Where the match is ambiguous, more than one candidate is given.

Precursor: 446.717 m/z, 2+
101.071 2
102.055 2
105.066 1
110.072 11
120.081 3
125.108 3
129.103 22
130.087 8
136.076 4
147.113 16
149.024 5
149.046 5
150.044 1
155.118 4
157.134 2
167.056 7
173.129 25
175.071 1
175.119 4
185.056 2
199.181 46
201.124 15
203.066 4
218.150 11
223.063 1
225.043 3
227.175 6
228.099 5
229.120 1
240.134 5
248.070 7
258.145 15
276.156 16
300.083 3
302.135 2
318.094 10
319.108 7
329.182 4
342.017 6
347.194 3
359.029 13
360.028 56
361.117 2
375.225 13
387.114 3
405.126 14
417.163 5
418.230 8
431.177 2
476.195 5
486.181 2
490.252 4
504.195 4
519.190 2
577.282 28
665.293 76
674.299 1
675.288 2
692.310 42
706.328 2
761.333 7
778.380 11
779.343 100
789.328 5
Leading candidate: LSDSDVEK (prob. 99%)
Mods: none | Chemical formula: C36H61N9O17 | Calculated mass: 891.4185 Da | Share of listed intensity explained: 51% | Bond coverage: 7 of 7 | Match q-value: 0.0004 | Taxon: Trypanosoma brucei | Precursor neutral mass: 891.419 Da | Residues the ladder does not order: none
Matched peaks: 779.343 is y7; 692.310 is y6; 577.282 is y5; 173.129 is a2; 129.103 is y1-H2O; 276.156 is y2; 147.113 is y1; 201.124 is b2; 258.145 is y2-H2O; 405.126 is SDSD internal; 375.225 is y3; 318.094 is DSD internal; 130.087 is y1-NH3; 761.333 is y7-H2O; 417.163 is DSDV internal; 203.066 is SD internal; 490.252 is y4; 300.083 is DSD-H2O internal; 675.288 is y6-NH3; 302.135 is SDV internal; 102.055 is immonium E; 431.177 is SDVE internal; 185.056 is SD-H2O internal; 674.299 is y6-H2O; 229.120 is VE internal; 175.071 is SD-CO internal

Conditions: Species sampled: Trypanosoma brucei. Sample details: material: cells; time: bloodstream form. Digestion of the proteins employed trypsin. Instrument = Q Exactive. Where isotope peaks gave a fragment's charge, it was converted to its singly charged m/z.